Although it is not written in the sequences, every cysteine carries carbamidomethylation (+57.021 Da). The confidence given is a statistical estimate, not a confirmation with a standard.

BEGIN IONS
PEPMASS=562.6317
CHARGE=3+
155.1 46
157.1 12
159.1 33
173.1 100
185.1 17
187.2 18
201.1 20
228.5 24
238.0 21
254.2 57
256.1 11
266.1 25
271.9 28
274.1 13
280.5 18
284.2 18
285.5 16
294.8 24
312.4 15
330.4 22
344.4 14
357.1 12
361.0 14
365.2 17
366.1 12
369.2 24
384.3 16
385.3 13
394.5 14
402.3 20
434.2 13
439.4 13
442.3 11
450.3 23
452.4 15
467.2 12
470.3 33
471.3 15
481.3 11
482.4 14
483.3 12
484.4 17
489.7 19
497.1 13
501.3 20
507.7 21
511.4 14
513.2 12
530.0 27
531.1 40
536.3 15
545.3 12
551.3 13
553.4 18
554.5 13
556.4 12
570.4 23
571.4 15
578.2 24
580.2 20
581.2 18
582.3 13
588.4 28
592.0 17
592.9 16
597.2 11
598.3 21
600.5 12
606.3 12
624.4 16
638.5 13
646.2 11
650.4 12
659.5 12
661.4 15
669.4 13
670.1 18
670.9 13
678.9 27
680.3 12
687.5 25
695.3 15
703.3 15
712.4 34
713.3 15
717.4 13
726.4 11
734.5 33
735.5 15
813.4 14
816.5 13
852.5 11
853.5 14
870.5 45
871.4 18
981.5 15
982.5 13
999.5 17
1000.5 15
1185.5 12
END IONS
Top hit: K[Label:13C(6)15N(2)]HQVSVEGTNQTDVK[Label:13C(6)15N(2)] (0.99)
Modifications: a heavy SILAC label on K1 and a heavy SILAC label on K15
Molecular formula: C57[13C]12H116N18[15N]4O26
Precursor mass error: +1.0 ppm
Protein's organism: Homo sapiens
Precursor neutral mass: 1684.873 Da
Identified fragments: {"y1": 155.1, "y2": 254.2, "b2": 274.1, "b5++": 294.8, "b6++": 344.4, "y3": 369.2, "b3-H2O": 384.3, "b3": 402.3, "y4": 470.3, "b4": 501.3, "b5-H2O": 570.4, "b5": 588.4, "y5": 598.3, "b12++ or a6": 659.5, "b6-H2O": 669.4, "b6": 687.5, "y6-NH3": 695.3, "y6": 712.4, "y6 isotope": 713.3, "y7": 813.4, "b7": 816.5, "y8": 870.5, "y8 isotope": 871.4, "y9": 999.5}

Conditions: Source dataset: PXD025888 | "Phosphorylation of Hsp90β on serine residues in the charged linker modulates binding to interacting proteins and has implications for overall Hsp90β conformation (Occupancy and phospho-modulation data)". Taxon: Homo sapiens. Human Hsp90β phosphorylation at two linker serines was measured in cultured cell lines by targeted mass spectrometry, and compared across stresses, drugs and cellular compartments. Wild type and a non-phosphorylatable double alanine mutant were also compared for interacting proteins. The data come from Orbitrap Fusion. Fragments were measured at unit resolution, so match them within 0.5 m/z.